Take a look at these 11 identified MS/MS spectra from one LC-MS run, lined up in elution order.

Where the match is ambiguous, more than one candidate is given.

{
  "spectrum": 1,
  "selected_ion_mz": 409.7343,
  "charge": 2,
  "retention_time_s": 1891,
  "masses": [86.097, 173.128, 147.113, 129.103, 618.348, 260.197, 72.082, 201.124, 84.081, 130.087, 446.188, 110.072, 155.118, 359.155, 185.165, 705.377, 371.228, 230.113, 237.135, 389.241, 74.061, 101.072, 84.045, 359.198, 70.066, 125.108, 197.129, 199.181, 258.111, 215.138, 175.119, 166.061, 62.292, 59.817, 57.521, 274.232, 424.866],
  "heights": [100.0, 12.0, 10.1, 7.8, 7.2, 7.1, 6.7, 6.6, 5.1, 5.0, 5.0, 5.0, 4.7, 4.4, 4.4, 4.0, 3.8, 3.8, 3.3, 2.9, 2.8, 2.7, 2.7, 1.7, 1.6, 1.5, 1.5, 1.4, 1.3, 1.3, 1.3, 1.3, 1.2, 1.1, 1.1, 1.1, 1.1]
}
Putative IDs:
1. LSTQEIK, 99%
Molecular formula: C35H63N9O13; Calculated mass: 817.4545 Da; Error: -0.6 ppm; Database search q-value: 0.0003; Organism: Drosophila melanogaster
Fragment annotation: imm(T) = 74.061; imm(E-H2O) = 84.045; imm(K-NH3) = 84.081; imm(L/I) = 86.097; imm(Q) = 101.072; y1-H2O = 129.103; y1-NH3 = 130.087; y1 = 147.113; a2 = 173.128; b2 = 201.124; internal TQ = 230.113; internal QE = 258.111; y2 = 260.197; internal TQE = 359.155; y3-H2O = 371.228; y3 = 389.241; internal STQE = 446.188; y5 = 618.348; y6 = 705.377

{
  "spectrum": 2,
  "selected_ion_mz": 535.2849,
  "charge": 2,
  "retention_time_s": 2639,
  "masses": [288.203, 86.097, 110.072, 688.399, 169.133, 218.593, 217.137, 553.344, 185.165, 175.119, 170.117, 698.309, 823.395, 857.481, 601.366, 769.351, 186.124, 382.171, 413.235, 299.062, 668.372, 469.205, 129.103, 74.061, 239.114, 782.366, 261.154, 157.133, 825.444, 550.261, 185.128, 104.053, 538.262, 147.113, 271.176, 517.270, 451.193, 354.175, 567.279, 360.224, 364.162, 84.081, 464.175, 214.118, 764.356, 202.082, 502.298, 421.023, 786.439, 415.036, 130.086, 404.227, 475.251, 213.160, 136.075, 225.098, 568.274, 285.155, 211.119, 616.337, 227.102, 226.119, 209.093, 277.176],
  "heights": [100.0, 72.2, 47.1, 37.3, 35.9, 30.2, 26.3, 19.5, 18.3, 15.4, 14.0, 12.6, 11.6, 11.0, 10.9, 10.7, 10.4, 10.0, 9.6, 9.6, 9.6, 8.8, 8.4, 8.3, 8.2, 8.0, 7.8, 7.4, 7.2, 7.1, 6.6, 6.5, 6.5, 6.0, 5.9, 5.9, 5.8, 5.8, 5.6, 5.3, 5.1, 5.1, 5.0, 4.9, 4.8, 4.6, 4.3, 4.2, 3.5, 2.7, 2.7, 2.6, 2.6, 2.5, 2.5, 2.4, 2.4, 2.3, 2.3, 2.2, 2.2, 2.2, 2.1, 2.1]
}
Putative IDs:
1. [+42.0106]-TTHSVVDLR, 99%
Molecular formula: C45H76N14O16; Calculated mass: 1068.5564 Da; Error: -1.1 ppm; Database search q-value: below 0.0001; Organism: Drosophila melanogaster
Fragment annotation: imm(T) = 74.061; imm(L/I) = 86.097; imm(H) = 110.072; y1 = 175.119; internal TH-CO = 211.119; internal HS = 225.098; b2-H2O = 227.102; internal TH = 239.114; y2-NH3 = 271.176; y2 = 288.203; a3 = 354.175; b3-H2O = 364.162; b3 = 382.171; y7-H2O^2 = 404.227; y7^2 = 413.235; b4-H2O = 451.193; b4 = 469.205; y4 = 502.298; b5-H2O = 550.261; b5 = 568.274; y5 = 601.366; y6 = 688.399; b7-H2O = 764.356; b7 = 782.366
Probable second peptide in the scan: NVAAVVVGADR, charge 2, m/z 535.80; its peaks: b2 = 214.118; b3 = 285.155; y5 = 517.270; y6 = 616.337; y9 = 857.481

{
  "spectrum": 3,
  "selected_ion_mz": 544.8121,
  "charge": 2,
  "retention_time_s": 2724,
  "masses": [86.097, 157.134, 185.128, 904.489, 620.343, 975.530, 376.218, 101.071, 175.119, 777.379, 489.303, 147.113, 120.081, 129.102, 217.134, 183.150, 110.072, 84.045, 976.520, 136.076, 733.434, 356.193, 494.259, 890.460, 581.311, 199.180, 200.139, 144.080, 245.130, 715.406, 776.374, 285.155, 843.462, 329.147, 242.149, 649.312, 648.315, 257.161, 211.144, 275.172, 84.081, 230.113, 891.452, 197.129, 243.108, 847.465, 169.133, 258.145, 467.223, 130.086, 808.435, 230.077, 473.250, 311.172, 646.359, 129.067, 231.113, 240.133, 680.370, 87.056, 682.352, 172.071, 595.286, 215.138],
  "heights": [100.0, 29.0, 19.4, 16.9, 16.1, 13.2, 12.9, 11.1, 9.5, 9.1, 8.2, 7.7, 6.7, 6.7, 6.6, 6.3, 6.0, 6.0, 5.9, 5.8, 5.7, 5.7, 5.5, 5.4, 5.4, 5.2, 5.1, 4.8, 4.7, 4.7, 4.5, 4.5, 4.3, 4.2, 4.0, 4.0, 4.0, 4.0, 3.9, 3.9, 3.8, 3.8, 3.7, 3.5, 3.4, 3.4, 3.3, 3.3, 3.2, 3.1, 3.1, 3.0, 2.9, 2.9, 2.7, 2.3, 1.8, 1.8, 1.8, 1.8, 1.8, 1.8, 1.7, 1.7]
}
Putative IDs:
1. IAGNIMLTQK, 99%
Molecular formula: C47H85N13O14S; Calculated mass: 1087.6060 Da; Error: +3.4 ppm; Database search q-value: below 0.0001; Organism: Drosophila melanogaster
Fragment annotation: imm(Q-NH3) = 84.045; imm(K-NH3) = 84.081; imm(L/I) = 86.097; imm(N) = 87.056; imm(Q) = 101.071; internal AG = 129.067; y1-H2O = 129.102; y1-NH3 = 130.086; y1 = 147.113; a2 = 157.134; internal GN = 172.071; b2 = 185.128; internal LT-H2O = 197.129; internal LT = 215.138; internal TQ = 230.113; b3 = 242.149; internal AGN = 243.108; internal IM = 245.130; y2-H2O = 257.161; y2-NH3 = 258.145; y2 = 275.172; internal GNI = 285.155; b4 = 356.193; y3 = 376.218; y4 = 489.303; y5 = 620.343; y6 = 733.434; y7 = 847.465; y8 = 904.489; y9 = 975.530

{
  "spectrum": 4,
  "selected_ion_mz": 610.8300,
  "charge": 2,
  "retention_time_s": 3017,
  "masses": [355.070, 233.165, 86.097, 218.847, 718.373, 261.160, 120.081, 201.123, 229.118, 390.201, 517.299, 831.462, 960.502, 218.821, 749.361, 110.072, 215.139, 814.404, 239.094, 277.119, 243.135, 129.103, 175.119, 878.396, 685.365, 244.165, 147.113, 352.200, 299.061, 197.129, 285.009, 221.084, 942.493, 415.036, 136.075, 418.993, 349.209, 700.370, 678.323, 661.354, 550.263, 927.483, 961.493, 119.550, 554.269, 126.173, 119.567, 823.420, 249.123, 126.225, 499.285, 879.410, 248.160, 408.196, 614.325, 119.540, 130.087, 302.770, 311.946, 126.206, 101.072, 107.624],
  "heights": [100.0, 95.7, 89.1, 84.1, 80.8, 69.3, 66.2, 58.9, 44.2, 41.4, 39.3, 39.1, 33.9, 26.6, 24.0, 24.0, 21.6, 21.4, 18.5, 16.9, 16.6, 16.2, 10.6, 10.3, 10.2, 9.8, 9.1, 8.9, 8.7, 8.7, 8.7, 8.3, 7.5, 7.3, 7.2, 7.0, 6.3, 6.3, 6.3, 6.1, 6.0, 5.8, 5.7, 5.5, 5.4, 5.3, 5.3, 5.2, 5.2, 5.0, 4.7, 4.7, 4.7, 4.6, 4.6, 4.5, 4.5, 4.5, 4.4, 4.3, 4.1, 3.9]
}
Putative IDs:
1. LFEIGGSPATTK, 99%
Molecular formula: C55H89N13O18; Calculated mass: 1219.6449 Da; Error: +0.5 ppm; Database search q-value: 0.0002; Organism: Drosophila melanogaster
Fragment annotation: imm(L/I) = 86.097; imm(F) = 120.081; y1-H2O = 129.103; y1-NH3 = 130.087; y1 = 147.113; internal EI-CO = 215.139; a2 = 233.165; internal EI = 243.135; y2 = 248.160; internal FE-CO = 249.123; b2 = 261.160; internal FE = 277.119; y3 = 349.209; b3 = 390.201; y5-H2O = 499.285; y5 = 517.299; y7 = 661.354; y8-H2O = 700.370; y8 = 718.373; y9 = 831.462; y10-H2O = 942.493; y10 = 960.502

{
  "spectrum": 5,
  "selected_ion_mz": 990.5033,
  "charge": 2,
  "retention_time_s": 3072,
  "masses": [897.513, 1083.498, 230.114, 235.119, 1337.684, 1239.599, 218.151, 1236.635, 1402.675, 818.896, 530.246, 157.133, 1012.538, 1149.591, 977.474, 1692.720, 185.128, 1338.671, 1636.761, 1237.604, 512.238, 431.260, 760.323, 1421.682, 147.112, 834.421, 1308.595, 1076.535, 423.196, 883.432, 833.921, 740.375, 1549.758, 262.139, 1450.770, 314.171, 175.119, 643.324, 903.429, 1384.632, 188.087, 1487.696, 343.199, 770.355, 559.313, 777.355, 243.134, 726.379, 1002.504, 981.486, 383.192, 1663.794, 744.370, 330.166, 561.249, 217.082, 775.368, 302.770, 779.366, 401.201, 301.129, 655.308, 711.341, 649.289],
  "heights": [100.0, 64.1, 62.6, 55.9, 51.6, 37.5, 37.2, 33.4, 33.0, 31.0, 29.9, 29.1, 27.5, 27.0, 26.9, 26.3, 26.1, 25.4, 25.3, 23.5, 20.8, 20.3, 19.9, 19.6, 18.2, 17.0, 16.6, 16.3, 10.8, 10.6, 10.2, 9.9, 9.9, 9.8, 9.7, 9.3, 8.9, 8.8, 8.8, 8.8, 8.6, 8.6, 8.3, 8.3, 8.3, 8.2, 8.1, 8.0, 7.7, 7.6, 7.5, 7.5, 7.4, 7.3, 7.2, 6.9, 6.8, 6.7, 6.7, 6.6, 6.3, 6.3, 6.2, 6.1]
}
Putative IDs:
1. ALESEITSHDPQLQNVAK, 99%
Molecular formula: C84H138N24O31; Calculated mass: 1978.9960 Da; Error: -2.0 ppm; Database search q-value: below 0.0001; Organism: Drosophila melanogaster
Fragment annotation: y1 = 147.112; a2 = 157.133; b2 = 185.128; internal ES = 217.082; y2 = 218.151; internal LE = 243.134; b3 = 314.171; internal LES = 330.166; b4-H2O = 383.192; b4 = 401.201; y4 = 431.260; b5-H2O = 512.238; b5 = 530.246; y5 = 559.313; b6 = 643.324; b13^2 = 711.341; b7-H2O = 726.379; b7 = 744.370; b14^2 = 775.368; y15^2 = 833.921; y15^2 isotope = 834.421; y8 = 897.513; prec-H2O^2 = 981.486; y9 = 1012.538; b10 = 1083.498; y10 = 1149.591; y11 = 1236.635; b12 = 1308.595; y12 = 1337.684; b13 = 1421.682; y13 = 1450.770; b14 = 1549.758; b15 = 1663.794
Probable second peptide in the scan: TQLPHYYVTVQC[+57.0215]QVDK, charge 2, m/z 989.99; its peaks: b2 = 230.114; y2 = 262.139; b3 = 343.199; b6 = 740.375; y6 = 777.355; b7 = 903.429; y8 = 977.474; b8 = 1002.504; y9 = 1076.535; y10 = 1239.599

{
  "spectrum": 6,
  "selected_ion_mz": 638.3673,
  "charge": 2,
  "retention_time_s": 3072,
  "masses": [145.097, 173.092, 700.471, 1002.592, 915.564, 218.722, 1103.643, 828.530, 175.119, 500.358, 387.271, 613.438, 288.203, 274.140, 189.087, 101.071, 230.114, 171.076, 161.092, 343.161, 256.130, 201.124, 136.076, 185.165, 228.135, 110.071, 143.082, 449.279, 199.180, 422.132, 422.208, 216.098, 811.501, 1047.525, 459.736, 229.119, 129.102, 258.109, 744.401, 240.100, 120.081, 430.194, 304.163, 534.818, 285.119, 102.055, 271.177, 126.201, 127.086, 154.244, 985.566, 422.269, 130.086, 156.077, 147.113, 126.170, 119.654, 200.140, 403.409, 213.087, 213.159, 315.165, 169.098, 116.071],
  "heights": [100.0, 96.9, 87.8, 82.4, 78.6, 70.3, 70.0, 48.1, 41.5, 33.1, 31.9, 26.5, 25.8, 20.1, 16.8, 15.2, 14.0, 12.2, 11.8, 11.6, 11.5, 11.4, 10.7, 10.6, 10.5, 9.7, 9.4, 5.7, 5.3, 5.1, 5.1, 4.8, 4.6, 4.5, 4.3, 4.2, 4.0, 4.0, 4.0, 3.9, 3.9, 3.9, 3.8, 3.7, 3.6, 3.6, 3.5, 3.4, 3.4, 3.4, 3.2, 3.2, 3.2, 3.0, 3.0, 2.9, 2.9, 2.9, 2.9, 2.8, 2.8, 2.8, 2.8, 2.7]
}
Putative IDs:
1. TATSSQSLLVIR, 99%
Molecular formula: C54H98N16O19; Calculated mass: 1274.7194 Da; Error: +0.5 ppm; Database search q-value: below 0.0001; Organism: Drosophila melanogaster
Fragment annotation: imm(Q) = 101.071; a2 = 145.097; internal TS-CO = 161.092; internal TS-H2O = 171.076; b2 = 173.092; y1 = 175.119; internal LV-CO = 185.165; internal TS = 189.087; internal SL = 201.124; internal LV = 213.159; internal SQ = 216.098; b3-H2O = 256.130; y2-NH3 = 271.177; b3 = 274.140; y2 = 288.203; b4-H2O = 343.161; y3 = 387.271; b5-H2O = 430.194; y8-H2O^2 = 449.279; y4 = 500.358; y5 = 613.438; y6 = 700.471; y7-NH3 = 811.501; y7 = 828.530; y8 = 915.564; y9-NH3 = 985.566; y9 = 1002.592; y10 = 1103.643

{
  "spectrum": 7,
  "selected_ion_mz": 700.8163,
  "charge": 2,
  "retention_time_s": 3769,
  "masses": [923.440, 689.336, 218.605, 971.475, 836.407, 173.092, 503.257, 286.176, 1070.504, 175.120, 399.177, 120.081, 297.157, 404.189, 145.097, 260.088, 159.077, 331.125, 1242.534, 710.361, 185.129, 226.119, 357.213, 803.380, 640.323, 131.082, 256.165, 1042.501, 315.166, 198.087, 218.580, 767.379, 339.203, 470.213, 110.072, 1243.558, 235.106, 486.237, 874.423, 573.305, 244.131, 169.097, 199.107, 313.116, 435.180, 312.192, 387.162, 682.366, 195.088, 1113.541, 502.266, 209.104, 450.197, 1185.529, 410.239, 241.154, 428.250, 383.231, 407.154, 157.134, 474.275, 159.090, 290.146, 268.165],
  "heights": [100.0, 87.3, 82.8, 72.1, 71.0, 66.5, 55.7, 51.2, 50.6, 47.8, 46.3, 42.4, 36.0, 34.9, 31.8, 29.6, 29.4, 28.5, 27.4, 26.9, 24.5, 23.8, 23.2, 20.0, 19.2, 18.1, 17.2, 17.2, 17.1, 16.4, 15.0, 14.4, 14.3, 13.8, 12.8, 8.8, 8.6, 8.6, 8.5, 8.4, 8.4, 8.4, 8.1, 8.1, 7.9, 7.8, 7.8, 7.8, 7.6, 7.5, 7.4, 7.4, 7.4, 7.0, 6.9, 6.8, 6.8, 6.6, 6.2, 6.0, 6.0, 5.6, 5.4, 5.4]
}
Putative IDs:
1. ASGDFSFWVNDR, 99%
Molecular formula: C63H85N17O20; Calculated mass: 1399.6157 Da; Error: +1.7 ppm; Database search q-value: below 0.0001; Organism: Drosophila melanogaster
Fragment annotation: imm(F) = 120.081; a2 = 131.082; b2 = 159.077; imm(W) = 159.090; y1 = 175.120; b3-H2O = 198.087; internal FS = 235.106; internal SGD = 260.088; y2 = 290.146; b4-H2O = 313.116; b4 = 331.125; y3-NH3 = 387.162; y3 = 404.189; internal SGDF = 407.154; y4-NH3 = 486.237; y4 = 503.257; y5 = 689.336; y6 = 836.407; y7 = 923.440; y8 = 1070.504; y9 = 1185.529
Probable second peptide in the scan: TALAAPAYGLAHGW, charge 2, m/z 699.86; its peaks: b2 = 173.092; b3 = 286.176; b4 = 357.213; y3 = 399.177; b5 = 428.250; y4 = 470.213; y6 = 640.323; y7 = 803.380; y8 = 874.423; y9 = 971.475; y11 = 1113.541

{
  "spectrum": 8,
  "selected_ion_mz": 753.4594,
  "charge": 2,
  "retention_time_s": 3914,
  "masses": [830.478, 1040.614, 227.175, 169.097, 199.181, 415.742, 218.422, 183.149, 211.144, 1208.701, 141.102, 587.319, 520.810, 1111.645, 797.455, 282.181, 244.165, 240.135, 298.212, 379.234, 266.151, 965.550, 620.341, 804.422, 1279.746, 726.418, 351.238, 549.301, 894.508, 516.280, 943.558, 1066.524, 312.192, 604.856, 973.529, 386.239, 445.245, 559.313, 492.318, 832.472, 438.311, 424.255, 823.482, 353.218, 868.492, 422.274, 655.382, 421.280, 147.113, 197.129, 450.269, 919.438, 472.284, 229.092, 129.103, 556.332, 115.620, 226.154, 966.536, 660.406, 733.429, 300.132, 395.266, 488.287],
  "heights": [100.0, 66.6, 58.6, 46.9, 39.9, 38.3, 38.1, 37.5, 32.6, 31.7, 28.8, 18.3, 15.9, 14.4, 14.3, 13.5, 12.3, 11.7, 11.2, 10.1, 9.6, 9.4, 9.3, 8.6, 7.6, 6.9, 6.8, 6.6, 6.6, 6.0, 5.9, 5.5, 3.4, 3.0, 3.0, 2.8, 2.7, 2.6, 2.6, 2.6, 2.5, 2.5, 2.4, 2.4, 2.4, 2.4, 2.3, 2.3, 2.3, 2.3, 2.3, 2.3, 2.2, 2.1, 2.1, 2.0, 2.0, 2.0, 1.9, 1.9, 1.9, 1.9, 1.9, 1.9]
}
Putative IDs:
1. LLAPAPLPLAYAAPK, 99%
Molecular formula: C74H120N16O17; Calculated mass: 1504.9017 Da; Error: +1.7 ppm; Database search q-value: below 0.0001
Fragment annotation: y1-H2O = 129.103; internal AP-CO = 141.102; y1 = 147.113; internal AP = 169.097; internal PL-CO = 183.149; a2 = 199.181; internal PL = 211.144; y2-H2O = 226.154; b2 = 227.175; internal APA = 240.135; y2 = 244.165; internal PAP = 266.151; internal LAP = 282.181; b3 = 298.212; internal LAPA = 353.218; internal PAPL = 379.234; y4 = 386.239; b4 = 395.266; y8^2 = 415.742; internal PLPL = 421.280; internal PLAY = 445.245; y9^2 = 472.284; internal PLPLA = 492.318; internal PLAYA = 516.280; y10^2 = 520.810; y5 = 549.301; y11^2 = 556.332; internal PLAYAA = 587.319; y12^2 = 604.856; y6 = 620.341; internal PLPLAY = 655.382; y7 = 733.429; y8 = 830.478; y9 = 943.558; y10 = 1040.614; y11 = 1111.645; y12 = 1208.701; y13 = 1279.746

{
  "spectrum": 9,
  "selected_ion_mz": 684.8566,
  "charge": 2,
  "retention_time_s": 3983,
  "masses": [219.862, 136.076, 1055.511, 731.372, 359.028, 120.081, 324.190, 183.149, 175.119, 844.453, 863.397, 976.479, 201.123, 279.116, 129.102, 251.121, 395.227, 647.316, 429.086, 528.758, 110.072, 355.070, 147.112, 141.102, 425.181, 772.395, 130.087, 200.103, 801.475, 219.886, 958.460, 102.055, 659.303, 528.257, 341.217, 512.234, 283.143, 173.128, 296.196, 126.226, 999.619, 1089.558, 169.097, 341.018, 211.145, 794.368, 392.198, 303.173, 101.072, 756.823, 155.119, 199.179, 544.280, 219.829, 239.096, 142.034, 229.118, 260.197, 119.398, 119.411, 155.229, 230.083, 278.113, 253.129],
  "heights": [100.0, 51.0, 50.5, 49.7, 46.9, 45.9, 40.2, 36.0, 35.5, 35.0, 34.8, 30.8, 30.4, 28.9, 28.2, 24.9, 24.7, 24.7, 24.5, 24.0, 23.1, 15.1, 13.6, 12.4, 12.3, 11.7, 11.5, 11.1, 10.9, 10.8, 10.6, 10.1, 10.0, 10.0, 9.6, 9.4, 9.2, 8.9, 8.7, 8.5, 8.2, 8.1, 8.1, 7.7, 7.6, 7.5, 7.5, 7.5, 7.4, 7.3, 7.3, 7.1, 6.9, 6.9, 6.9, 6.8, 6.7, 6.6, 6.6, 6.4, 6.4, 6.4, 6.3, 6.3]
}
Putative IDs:
1. LSIPADIDYFSK, 99%
Molecular formula: C64H97N13O20; Calculated mass: 1367.6973 Da; Error: +1.0 ppm; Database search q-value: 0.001; Organism: Drosophila melanogaster
Fragment annotation: imm(F) = 120.081; y1-H2O = 129.102; y1-NH3 = 130.087; imm(Y) = 136.076; y1 = 147.112; a2 = 173.128; b2 = 201.123; b3-H2O = 296.196; internal PADID = 512.234; y9^2 = 528.257; y4 = 544.280; y5 = 659.303; y6 = 772.395; y8 = 958.460; y9 = 1055.511

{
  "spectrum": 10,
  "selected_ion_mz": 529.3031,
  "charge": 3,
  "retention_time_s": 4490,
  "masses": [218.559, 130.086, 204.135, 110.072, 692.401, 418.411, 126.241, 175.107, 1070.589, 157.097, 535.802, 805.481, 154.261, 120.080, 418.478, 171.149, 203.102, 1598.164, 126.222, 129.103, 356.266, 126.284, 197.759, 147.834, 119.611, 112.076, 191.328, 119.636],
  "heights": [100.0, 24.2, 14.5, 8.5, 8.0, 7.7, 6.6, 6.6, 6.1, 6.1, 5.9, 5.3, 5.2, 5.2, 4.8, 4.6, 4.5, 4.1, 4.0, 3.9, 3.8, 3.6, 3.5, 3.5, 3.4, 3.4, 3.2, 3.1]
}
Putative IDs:
1. TTISIHQLIDFLGK, 90%
Molecular formula: C73H120N18O21; Calculated mass: 1584.8875 Da; Error: -0.0 ppm; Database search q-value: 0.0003
Fragment annotation: imm(H) = 110.072; imm(F) = 120.080; y1-H2O = 129.103; y1-NH3 = 130.086; a2 = 175.107; b2 = 203.102; y2 = 204.135; y9^2 = 535.802; y6 = 692.401; y7 = 805.481; y9 = 1070.589

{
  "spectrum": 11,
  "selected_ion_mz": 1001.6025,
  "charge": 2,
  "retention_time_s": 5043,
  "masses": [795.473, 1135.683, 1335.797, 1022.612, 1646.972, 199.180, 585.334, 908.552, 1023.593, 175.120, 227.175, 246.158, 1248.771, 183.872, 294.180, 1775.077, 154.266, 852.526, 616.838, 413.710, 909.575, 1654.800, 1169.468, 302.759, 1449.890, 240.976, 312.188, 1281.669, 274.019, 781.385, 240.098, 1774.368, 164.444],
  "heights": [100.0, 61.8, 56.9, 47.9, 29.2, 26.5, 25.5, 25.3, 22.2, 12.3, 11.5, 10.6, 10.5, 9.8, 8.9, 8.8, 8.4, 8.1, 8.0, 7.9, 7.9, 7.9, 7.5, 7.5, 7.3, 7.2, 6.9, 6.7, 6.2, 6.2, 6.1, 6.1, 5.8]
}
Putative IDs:
1. ILEPTLSILNLPLPIEAR, 99%
Molecular formula: C93H160N22O26; Calculated mass: 2001.1874 Da; Error: +1.5 ppm; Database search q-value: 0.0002; Organism: Drosophila melanogaster
Fragment annotation: y1 = 175.120; a2 = 199.180; b2 = 227.175; y2 = 246.158; y5 = 585.334; y7 = 795.473; y8 = 908.552; y9 = 1022.612; y10 = 1135.683; y11 = 1248.771; y12 = 1335.797; y15 = 1646.972

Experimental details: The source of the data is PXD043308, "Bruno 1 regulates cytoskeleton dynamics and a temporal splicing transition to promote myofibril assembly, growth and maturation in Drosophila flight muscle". Sample organism: Drosophila melanogaster. The study examines how the CELF family RNA-binding protein Bruno 1 (Bru1) controls myofibril assembly, growth and maturation and a developmental splicing transition in Drosophila indirect flight muscle. Whole-proteome label-free mass spectrometry compared control (w1118) and bru1 mutant (bru1M2) flight muscle at 72 h after puparium formation and in 1-day adults, with 4 biological replicates per genotype, alongside mRNA-Seq. Protein cleavage by trypsin. For these measurements the instrument was Q Exactive HF and fragmentation was done by HCD.